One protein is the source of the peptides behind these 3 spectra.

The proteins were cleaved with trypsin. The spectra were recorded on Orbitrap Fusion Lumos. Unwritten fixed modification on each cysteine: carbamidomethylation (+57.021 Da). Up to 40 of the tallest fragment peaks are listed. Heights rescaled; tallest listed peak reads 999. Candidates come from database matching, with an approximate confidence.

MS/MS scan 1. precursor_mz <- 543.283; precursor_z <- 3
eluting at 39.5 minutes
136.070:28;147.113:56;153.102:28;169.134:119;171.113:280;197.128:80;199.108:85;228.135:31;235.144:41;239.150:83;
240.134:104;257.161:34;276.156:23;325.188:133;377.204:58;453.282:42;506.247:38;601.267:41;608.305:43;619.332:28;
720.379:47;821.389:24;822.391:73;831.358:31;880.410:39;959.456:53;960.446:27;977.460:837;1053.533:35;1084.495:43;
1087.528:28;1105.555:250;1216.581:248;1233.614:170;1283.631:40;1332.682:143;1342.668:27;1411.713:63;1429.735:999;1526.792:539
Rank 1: TPPVQKPCTLETEK (high, 99%)
Peak labels: y(1) 147.113, internal PV-28 169.134, a(2) 171.113, internal PV 197.128, b(2) 199.108, internal VQ 228.135, internal QK 257.161, y(2) 276.156, internal PVQ 325.188, y(3) 377.204, internal PVQK 453.282, y(4) 506.247, internal PCTLE 601.267, y(10)-18^2+ 608.305, y(5) 619.332, y(6) 720.379, y(7) 880.410, y(8)-18 959.456, y(8) 977.460, y(9) 1105.555, y(10)-17 1216.581, y(10) 1233.614, y(11) 1332.682, y(12)-18 1411.713, y(12) 1429.735, y(13) 1526.792

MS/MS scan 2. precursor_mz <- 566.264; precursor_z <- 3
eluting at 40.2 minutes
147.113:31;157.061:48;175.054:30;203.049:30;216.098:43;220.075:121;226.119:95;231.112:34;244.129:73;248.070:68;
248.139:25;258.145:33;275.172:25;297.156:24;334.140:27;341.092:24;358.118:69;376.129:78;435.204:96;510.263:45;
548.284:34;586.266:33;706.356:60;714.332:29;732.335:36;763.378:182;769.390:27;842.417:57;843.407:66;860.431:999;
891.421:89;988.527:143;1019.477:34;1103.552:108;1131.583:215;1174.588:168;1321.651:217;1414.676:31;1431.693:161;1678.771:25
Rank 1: CSQFADKPGGTLCQK (high, 99%)
Peak labels: y(1) 147.113, internal SQ 216.098, a(2) 220.075, internal DK 244.129, b(2) 248.070, y(2)-17 258.145, y(2) 275.172, internal FAD 334.140, b(3)-18 358.118, b(3) 376.129, y(3) 435.204, y(4) 548.284, internal PGGTLC 586.266, y(6) 706.356, y(7) 763.378, y(8)-18 842.417, y(8)-17 843.407, y(8) 860.431, y(9) 988.527, y(10) 1103.552, y(11) 1174.588, y(12) 1321.651

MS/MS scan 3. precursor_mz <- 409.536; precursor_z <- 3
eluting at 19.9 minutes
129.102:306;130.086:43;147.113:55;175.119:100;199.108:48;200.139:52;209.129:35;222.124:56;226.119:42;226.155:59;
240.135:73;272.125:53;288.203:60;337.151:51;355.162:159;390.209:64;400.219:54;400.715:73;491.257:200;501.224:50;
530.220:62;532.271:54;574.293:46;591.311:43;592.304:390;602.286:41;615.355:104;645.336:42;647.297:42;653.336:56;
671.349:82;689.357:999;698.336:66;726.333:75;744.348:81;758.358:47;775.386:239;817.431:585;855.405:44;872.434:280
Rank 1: (pyro)-QKDPCSRPQK (high, 99%)
Peak labels: y(1)-18 129.102, y(1)-17 130.086, y(1) 147.113, b(2)-18 222.124, b(2) 240.135, b(3)-18 337.151, b(3) 355.162, internal PCSR 501.224, y(5) 615.355, internal PCSRPQ 726.333, y(6)-17 758.358, y(6) 775.386, y(7)-17 855.405, y(7) 872.434
Probably mixed in: KPTTGTGR (2+, m/z 409.23): y(1) 175.119, b(2) 226.155, y(4) 390.209, y(5) 491.257, y(6) 592.304, y(7) 689.357

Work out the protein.
Uncharacterized protein (g.13461, A0A1B6FSX0, Cuerna arida).

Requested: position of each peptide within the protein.
QKDPCSRPQK (28-37), TPPVQKPCTLETEK (38-51), CSQFADKPGGTLCQK (191-205).

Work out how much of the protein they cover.
Coverage: 39 of 286 residues, 14%.